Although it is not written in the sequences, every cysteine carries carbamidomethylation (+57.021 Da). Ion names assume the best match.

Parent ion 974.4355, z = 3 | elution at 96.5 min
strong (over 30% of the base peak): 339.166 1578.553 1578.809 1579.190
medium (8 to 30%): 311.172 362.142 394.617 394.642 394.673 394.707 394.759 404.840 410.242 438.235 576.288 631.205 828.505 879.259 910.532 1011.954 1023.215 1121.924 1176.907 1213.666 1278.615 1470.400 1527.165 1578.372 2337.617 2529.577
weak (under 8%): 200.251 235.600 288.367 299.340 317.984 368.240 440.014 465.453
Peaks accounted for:
311.172 → a3
339.166 → b3
410.242 → a4
438.235 → b4
576.288 → y4
1278.615 → y10
Match: (pyro)-QNIVFPDEECLADEDLTEMLWNTR
Reliability: weak, 60%
Runners-up: -
Observed mass: 2920.285 Da

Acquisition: This sample is of Schistosoma mansoni origin. Sample conditions: material: esophageal fragment; time: adult, 45 days after mouse infection. Digested with trypsin.